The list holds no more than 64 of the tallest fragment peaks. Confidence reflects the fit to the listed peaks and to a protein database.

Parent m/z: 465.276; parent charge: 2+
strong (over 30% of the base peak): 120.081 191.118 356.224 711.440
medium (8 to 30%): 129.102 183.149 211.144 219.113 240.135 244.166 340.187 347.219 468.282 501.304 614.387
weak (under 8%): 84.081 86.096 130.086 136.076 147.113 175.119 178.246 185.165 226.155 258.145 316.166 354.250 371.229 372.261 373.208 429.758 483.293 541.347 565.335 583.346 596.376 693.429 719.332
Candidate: AFPIEKPK
Estimated confidence: 99%
Modifications: none
Elemental formula: C45H72N10O11
Calculated monoisotopic mass: 928.5382 Da
Explained intensity: 97%
Bond coverage: 7 of 7
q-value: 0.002
Observed mass: 928.537 Da
Residues the ladder does not order: none
Interpreted peaks: 84.081 [immonium K-NH3] | 86.096 [immonium L/I] | 120.081 [immonium F] | 129.102 [y1-H2O] | 130.086 [y1-NH3] | 147.113 [y1] | 183.149 [int PI-CO] | 191.118 [a2] | 211.144 [int PI] | 219.113 [b2] | 226.155 [y2-H2O] | 240.135 [int EK-H2O] | 244.166 [y2] | 258.145 [int EK] | 316.166 [b3] | 340.187 [int PIE] | 347.219 [y6-H2O 2+] | 354.250 [y3-H2O] | 356.224 [y6 2+] | 371.229 [int IEK] | 372.261 [y3] | 429.758 [y7 2+] | 468.282 [int PIEK] | 483.293 [y4-H2O] | 501.304 [y4] | 565.335 [int PIEKP] | 596.376 [y5-H2O] | 614.387 [y5] | 693.429 [y6-H2O] | 711.440 [y6]

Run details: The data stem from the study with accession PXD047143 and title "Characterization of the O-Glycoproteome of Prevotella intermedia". The sample derives from Prevotella intermedia ATCC 25611 = DSM 20706. Sample details: strain: ATCC 25611. The protein sample was treated with trypsin for digestion. Spectra were acquired on Orbitrap Fusion Lumos.